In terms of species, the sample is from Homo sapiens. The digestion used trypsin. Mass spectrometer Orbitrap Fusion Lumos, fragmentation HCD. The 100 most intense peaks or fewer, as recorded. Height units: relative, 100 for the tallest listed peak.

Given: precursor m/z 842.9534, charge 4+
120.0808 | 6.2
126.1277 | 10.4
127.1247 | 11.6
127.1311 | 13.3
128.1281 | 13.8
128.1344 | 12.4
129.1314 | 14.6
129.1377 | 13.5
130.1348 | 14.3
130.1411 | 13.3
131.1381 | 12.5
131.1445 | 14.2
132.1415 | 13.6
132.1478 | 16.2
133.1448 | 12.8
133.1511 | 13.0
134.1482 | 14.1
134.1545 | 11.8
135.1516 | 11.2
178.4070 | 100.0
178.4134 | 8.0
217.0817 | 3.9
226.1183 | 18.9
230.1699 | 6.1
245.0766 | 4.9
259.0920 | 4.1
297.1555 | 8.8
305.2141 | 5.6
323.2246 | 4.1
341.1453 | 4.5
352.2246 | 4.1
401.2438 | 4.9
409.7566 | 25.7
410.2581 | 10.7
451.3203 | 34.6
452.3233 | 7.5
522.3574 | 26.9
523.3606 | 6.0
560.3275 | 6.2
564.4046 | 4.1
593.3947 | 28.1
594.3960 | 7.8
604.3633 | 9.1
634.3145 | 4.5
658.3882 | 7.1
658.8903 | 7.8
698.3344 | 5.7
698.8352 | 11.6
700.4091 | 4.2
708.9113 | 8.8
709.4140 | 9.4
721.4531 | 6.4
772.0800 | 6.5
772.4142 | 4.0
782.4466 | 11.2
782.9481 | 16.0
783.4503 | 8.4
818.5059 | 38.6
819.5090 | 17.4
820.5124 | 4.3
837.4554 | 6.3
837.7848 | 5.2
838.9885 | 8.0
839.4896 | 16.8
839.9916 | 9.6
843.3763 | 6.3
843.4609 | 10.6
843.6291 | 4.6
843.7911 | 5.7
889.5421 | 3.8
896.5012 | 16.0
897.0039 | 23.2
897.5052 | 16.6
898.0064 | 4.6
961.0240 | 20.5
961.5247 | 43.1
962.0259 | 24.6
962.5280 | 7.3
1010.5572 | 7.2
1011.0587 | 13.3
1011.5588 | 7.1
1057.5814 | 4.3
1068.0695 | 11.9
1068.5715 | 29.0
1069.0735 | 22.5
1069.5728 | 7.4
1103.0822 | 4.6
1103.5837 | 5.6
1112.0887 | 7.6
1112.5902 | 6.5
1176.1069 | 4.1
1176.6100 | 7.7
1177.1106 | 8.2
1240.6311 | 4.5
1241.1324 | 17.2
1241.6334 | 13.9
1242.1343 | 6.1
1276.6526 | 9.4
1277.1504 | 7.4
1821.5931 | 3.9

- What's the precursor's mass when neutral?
  The m/z less the proton mass (1.00728), all multiplied by 4, is 3367.784 Da.

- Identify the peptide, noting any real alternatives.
  [TMTpro]-EYVRPGLPVTFIDEVDSEEAPQAAK[TMTpro]
Conf.: secure, 99%

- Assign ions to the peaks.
  451.3203 y1, 522.3574 y2, 593.3947 y3, 721.4531 y4, 818.5059 y5, 409.7566 y5++, 889.5421 y6, 560.3275 b7++, 658.3882 b9++, 708.9113 b10++, 782.4466 b11++, 838.9885 b12++, 896.5012 b13++, 961.0240 b14++, 1010.5572 b15++, 1068.0695 b16++, 1176.1069 b18++, 1240.6311 b19++, 401.2438 y5-NH3++, 1103.0822 b17-NH3++, 297.1555 internal APQ, 120.0808 immonium F, 305.2141 whole tag, 126.1277 tag reporter, 127.1247 tag reporter, 127.1311 tag reporter, 128.1281 tag reporter, 128.1344 tag reporter, 129.1314 tag reporter, 129.1377 tag reporter, 130.1348 tag reporter, 130.1411 tag reporter, 131.1381 tag reporter, 131.1445 tag reporter, 132.1415 tag reporter, 132.1478 tag reporter, 133.1448 tag reporter, 133.1511 tag reporter, 134.1482 tag reporter, 134.1545 tag reporter, 135.1516 tag reporter, 410.2581 y5++ isotope, 452.3233 y1 isotope, 523.3606 y2 isotope, 594.3960 y3 isotope, 658.8903 b9++ isotope, 709.4140 b10++ isotope, 782.9481 b11++ isotope, 783.4503 b11++ 2nd isotope, 819.5090 y5 isotope, 820.5124 y5 2nd isotope, 897.0039 b13++ isotope, 897.5052 b13++ 2nd isotope, 898.0064 b13++ 3rd isotope, 961.5247 b14++ isotope, 962.0259 b14++ 2nd isotope, 962.5280 b14++ 3rd isotope, 1011.0587 b15++ isotope, 1011.5588 b15++ 2nd isotope, 1068.5715 b16++ isotope, 1069.0735 b16++ 2nd isotope, 1069.5728 b16++ 3rd isotope, 1103.5837 b17-NH3++ isotope, 1176.6100 b18++ isotope, 1177.1106 b18++ 2nd isotope

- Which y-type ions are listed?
  y1, y2, y3, y4, y5 and y6.

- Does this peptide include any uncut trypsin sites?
  There are none.